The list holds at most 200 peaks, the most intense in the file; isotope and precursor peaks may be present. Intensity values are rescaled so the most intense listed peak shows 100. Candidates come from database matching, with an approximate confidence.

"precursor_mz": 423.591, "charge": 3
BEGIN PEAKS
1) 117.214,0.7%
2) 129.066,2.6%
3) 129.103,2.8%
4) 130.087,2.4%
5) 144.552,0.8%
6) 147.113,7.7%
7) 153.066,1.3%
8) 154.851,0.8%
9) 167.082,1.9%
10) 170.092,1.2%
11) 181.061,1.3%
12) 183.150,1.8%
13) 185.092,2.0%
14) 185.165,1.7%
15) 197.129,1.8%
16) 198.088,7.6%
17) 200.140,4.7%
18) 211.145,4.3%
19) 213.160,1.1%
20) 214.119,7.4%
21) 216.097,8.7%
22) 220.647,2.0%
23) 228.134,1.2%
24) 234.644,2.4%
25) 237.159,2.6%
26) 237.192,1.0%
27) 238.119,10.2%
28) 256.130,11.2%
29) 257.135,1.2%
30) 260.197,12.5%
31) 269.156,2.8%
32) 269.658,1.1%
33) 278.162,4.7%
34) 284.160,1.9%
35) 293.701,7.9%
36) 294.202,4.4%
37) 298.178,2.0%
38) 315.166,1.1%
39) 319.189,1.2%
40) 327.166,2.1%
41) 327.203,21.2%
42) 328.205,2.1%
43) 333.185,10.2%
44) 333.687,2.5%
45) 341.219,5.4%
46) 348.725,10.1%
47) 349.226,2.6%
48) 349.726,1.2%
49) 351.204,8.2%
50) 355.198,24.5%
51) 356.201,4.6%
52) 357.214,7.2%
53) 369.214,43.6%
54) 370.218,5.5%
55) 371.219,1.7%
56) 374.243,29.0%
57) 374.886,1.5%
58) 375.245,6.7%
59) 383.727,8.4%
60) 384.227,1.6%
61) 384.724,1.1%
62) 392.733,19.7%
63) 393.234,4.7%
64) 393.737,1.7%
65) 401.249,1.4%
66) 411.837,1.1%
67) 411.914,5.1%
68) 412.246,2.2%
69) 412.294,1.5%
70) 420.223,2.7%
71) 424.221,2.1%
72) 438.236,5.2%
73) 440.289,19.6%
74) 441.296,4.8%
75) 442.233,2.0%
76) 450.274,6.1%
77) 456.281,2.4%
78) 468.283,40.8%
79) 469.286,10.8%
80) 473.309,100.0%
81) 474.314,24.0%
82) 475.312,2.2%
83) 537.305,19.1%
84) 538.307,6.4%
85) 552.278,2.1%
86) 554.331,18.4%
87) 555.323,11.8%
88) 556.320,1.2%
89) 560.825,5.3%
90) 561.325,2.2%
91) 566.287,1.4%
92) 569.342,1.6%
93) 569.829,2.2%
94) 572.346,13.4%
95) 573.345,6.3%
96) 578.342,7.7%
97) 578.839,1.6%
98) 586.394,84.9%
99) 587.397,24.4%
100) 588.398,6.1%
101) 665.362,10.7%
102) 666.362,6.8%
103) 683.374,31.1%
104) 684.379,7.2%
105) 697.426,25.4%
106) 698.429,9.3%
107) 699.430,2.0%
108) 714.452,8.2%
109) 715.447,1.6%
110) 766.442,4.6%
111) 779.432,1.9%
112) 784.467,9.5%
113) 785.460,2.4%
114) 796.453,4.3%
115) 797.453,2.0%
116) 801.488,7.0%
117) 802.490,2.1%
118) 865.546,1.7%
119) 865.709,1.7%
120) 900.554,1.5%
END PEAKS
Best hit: LPSAVSQLVNLK
Confidence: confident, 99%
PTMs: none
Formula: C57H101N15O17
Monoisotopic mass: 1267.7500 Da
Explained intensity: 82%
Protein: Volume-regulated anion channel subunit LRRC8B (LRRC8B, Q6P9F7)
Residues: 455-466
Organism: Homo sapiens
Observed mass: 1267.751 Da
Residues whose order the peaks leave open: none
Assigned peaks: 147.113 -> y1 | 260.197 -> y2 | 374.243 -> y3 | 473.309 -> y4 | 237.159 -> y4^2+ | 586.394 -> y5 | 293.701 -> y5^2+ | 714.452 -> y6 | 801.488 -> y7 | 401.249 -> y7^2+ | 900.554 -> y8 | 578.342 -> y11^2+ | 211.145 -> b2 | 298.178 -> b3 | 369.214 -> b4 | 468.283 -> b5 | 683.374 -> b7 | 796.453 -> b8 | 129.103 -> y1-H2O | 130.087 -> y1-NH3 | 357.214 -> y3-NH3 | 456.281 -> y4-NH3 | 697.426 -> y6-NH3 | 392.733 -> y7-NH3^2+ | 569.342 -> y11-H2O^2+ | 569.829 -> y11-NH3^2+ | 351.204 -> b4-H2O | 450.274 -> b5-H2O | 537.305 -> b6-H2O | 665.362 -> b7-H2O | 779.432 -> b8-NH3 | 183.150 -> a2 | 341.219 -> a4 | 440.289 -> a5 | 167.082 -> PS-H2O internal | 185.092 -> PS internal | 185.165 -> LV-CO internal | 198.088 -> SQ-H2O internal | 200.140 -> NL-CO internal | 213.160 -> LV internal | 214.119 -> VN internal | 216.097 -> SQ internal | 228.134 -> NL internal | 238.119 -> PSA-H2O internal | 256.130 -> PSA internal | 315.166 -> VSQ internal | 327.203 -> LVN internal | 355.198 -> PSAV internal | 442.233 -> PSAVS internal | 257.135 -> PSA internal M+1 | 294.202 -> y5^2+ M+1 | 328.205 -> LVN internal M+1 | 356.201 -> PSAV internal M+1 | 370.218 -> b4 M+1 | 371.219 -> b4 M+2 | 375.245 -> y3 M+1 | 393.234 -> y7-NH3^2+ M+1 | 393.737 -> y7-NH3^2+ M+2 | 441.296 -> a5 M+1 | 469.286 -> b5 M+1 | 474.314 -> y4 M+1 | 475.312 -> y4 M+2 | 538.307 -> b6-H2O M+1 | 578.839 -> y11^2+ M+1 | 587.397 -> y5 M+1 | 588.398 -> y5 M+2 | 666.362 -> b7-H2O M+1 | 684.379 -> b7 M+1 | 698.429 -> y6-NH3 M+1 | 699.430 -> y6-NH3 M+2 | 797.453 -> b8 M+1 | 802.490 -> y7 M+1

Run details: Species sampled: Homo sapiens. The peptides result from digestion with trypsin. The fragmentation method was HCD.